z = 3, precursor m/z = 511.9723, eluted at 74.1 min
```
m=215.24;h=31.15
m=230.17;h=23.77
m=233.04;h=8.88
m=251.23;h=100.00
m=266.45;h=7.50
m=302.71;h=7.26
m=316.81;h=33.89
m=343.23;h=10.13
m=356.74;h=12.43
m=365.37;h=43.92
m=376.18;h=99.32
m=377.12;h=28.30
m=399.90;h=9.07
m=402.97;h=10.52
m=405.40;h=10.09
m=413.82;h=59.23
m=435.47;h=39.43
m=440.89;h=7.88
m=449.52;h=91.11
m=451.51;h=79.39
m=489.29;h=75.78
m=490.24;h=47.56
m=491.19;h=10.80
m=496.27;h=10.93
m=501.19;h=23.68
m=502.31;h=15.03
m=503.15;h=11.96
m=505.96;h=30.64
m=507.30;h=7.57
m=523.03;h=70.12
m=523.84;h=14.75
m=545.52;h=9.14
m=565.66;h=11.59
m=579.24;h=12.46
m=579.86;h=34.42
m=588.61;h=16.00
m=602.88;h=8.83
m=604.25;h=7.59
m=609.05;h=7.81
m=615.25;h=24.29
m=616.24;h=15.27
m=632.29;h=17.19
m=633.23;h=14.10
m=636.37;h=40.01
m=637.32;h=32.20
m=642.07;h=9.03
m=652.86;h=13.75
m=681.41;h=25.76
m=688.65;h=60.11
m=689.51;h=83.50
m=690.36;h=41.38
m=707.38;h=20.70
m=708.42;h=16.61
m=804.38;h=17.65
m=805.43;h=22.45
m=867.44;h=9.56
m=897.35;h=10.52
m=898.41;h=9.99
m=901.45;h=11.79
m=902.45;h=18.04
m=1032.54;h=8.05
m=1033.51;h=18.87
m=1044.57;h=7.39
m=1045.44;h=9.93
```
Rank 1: (tmt)-RDMPPAFIK(tmt) as its M+1 isotope (confidence 90%)
Chemical formula: C65[13C]8H119N15[15N]2O16S; Theoretical neutral mass: 1531.8951 Da; Explained intensity: 54%; Bond coverage: 7 of 8; Precursor neutral mass: 1532.895 Da (M+1 peak); Order taken from the database: R1-D2
Fragment annotation: [(376.18, "y1+"), (489.29, "y2+"), (636.37, "y3+"), (707.38, "y4+"), (804.38, "y5+"), (402.97, "y5++"), (901.45, "y6+"), (451.51, "y6++"), (1032.54, "y7+"), (501.19, "b2+"), (251.23, "b2++"), (632.29, "b3+"), (316.81, "b3++"), (365.37, "b4++"), (413.82, "b5++"), (897.35, "b6+"), (449.52, "b6++"), (1044.57, "b7+"), (523.03, "b7++"), (579.24, "b8++"), (615.25, "b3-NH3+"), (604.25, "a3+"), (505.96, "parent-H2O+++"), (377.12, "y1+ M+1")]

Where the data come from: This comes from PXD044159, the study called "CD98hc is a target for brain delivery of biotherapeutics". Taxonomy: Homo sapiens. Digestion enzyme: trypsin. Instrument: Orbitrap Fusion; fragmentation: CID. Fragments were measured at unit resolution, so match them within 0.5 m/z.